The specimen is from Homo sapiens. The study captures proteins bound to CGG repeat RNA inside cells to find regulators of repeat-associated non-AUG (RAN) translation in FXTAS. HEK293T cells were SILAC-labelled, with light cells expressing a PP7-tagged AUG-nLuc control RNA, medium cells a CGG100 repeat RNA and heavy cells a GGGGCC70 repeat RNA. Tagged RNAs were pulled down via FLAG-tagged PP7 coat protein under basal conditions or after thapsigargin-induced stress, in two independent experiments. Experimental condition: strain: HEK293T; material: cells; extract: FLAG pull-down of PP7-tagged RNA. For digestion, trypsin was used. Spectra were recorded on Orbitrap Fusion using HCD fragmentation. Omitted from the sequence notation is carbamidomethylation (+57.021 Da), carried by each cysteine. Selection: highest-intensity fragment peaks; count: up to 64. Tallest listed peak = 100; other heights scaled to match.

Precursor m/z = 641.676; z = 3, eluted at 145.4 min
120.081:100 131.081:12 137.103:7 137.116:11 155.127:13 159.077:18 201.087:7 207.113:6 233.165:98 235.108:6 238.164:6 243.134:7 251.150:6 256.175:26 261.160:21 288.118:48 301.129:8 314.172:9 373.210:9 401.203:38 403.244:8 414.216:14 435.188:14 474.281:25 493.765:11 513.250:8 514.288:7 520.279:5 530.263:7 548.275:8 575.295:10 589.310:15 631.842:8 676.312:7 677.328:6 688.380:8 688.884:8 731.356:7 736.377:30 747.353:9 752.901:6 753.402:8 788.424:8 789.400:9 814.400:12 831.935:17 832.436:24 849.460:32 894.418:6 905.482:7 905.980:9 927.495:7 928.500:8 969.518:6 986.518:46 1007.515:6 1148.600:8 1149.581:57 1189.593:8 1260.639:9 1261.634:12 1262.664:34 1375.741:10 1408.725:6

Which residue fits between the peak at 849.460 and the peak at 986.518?
Between the peaks lies a gap of 137.058, matching histidine (H), for which the residue mass is 137.059.

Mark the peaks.
155.13 y1
256.18 y2
403.24 y3
474.28 y4
589.31 y5
736.38 y6
849.46 y7
986.52 y8
493.77 y8++
1149.58 y9
575.30 y9++
1262.66 y10
631.84 y10++
1375.74 y11
688.38 y11++
752.90 y12++
788.42 y13++
831.94 y14++
905.48 y15++
261.16 b2
548.28 b5
137.12 y1-H2O
238.16 y2-H2O
832.44 y7-NH3
530.26 b5-H2O
233.17 a2
520.28 a5
131.08 int SA-CO
159.08 int SA
201.09 int AE
207.11 int FS-CO
235.11 int FS
243.13 int EI
251.15 int HL
288.12 int SAE
301.13 int YH
314.17 int AEI
401.20 int SAEI
414.22 int IYH
435.19 int FSAE
513.25 int HLFD
120.08 Imm-F
688.88 y11++ iso1
753.40 y12++ iso1
905.98 y15++ iso1

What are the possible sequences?
IFSAEIIYHLFDAFTK(+8), probability 99%

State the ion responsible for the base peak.
You are looking at Imm-F at m/z 120.081, which corresponds to the immonium ion of phenylalanine.

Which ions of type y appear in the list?
y1, y2, y3, y4, y5, y6, y7, y8, y9, y10, y11, y12, y13, y14 and y15.

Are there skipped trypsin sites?
None.